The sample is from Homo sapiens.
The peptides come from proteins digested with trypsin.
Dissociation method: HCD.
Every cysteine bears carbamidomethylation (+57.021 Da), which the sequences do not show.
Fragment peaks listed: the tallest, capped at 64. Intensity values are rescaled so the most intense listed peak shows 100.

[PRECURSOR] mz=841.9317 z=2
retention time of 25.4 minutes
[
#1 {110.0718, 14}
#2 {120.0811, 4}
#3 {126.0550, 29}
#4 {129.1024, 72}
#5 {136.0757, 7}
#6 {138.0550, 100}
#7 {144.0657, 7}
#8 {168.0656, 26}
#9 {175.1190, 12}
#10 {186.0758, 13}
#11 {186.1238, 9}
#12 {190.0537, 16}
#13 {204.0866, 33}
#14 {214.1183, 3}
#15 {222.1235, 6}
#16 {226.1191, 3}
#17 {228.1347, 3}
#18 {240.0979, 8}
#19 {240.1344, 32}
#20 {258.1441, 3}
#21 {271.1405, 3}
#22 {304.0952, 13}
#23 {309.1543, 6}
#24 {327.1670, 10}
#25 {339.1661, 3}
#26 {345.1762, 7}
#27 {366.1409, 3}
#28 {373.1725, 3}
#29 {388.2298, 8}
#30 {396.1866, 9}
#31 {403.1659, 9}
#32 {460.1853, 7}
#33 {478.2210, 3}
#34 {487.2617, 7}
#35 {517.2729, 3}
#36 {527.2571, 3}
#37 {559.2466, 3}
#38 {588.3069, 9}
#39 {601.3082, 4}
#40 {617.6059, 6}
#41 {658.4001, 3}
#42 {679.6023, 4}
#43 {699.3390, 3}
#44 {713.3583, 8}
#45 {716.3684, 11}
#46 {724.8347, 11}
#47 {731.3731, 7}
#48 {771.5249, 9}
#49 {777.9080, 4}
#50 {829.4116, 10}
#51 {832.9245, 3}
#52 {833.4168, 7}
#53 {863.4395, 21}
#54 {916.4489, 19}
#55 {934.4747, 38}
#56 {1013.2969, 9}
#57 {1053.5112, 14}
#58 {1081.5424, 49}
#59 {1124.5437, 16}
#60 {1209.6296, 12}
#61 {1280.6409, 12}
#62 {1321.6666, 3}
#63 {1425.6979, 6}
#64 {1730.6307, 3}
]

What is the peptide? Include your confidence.
EKSEKFAFQAEVNR
Confidence: secure, 99%

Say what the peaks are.
m/z 175.1190: y1+
m/z 388.2298: y3+
m/z 517.2729: y4+
m/z 588.3069: y5+
m/z 716.3684: y6+
m/z 863.4395: y7+
m/z 934.4747: y8+
m/z 1081.5424: y9+
m/z 1209.6296: y10+
m/z 1425.6979: y12+
m/z 713.3583: y12++
m/z 258.1441: b2+
m/z 345.1762: b3+
m/z 699.3390: y6-NH3+
m/z 240.1344: b2-H2O+
m/z 327.1670: b3-H2O+
m/z 731.3731: b6-H2O+
m/z 832.9245: precursor-H2O++
m/z 833.4168: precursor-NH3++
m/z 120.0811: Imm-F

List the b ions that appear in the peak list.
b2 and b3.

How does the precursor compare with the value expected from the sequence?
Since the calculated m/z is 841.9285, the error works out to +3.8 ppm.

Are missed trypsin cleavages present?
It contains 2, located after K2 and K5.

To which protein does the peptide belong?
Endoplasmin (HSP90B1, P14625), residues 71 to 84.